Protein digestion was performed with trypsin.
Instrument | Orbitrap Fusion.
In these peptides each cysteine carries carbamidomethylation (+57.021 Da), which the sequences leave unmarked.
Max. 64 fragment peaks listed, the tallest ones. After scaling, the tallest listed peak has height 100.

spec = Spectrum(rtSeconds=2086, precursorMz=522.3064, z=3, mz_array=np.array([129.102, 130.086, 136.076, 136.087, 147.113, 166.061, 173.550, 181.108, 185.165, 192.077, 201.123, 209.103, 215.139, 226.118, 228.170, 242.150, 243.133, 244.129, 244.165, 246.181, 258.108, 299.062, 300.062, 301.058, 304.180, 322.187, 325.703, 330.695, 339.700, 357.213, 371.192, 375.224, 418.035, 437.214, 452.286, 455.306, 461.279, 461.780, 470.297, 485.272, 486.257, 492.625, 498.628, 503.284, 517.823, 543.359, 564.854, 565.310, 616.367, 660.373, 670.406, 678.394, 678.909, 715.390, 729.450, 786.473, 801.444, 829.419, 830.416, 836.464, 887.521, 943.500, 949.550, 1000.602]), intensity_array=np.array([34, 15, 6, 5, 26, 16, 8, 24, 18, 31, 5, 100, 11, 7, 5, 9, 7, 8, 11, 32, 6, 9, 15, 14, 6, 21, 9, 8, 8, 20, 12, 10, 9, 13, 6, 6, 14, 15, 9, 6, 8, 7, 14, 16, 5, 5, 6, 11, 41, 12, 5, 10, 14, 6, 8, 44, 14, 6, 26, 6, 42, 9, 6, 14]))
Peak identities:
mz,ion
147.113,y1
246.181,y2
375.224,y3
503.284,y4
616.367,y5
729.450,y6
786.473,y7
887.521,y8
1000.602,y9
564.854,y10^2
678.909,y12^2
498.628,y13^3
209.103,b2
322.187,b3
437.214,b4
565.310,b5
678.394,b6
339.700,b6^2
836.464,b8
949.550,b9
660.373,b12^2
129.102,y1-H2O
130.086,y1-NH3
228.170,y2-H2O
357.213,y3-H2O
485.272,y4-H2O
486.257,y4-NH3
304.180,b3-H2O
330.695,b6-H2O^2
181.108,a2
215.139,internal LT
242.150,internal LQ
244.129,internal DK
258.108,internal QE
371.192,internal LQE
470.297,internal IDKL
Rank 1: AHIDKLTGILQEVK
Confidence: 99%
Lower-ranked matches: none close
PTMs: none
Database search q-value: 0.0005
Protein: Kinesin-like protein KIF1C (KIF1C, O43896)
Position in protein: 835-848
Organism: Homo sapiens
Precursor neutral mass: 1563.897 Da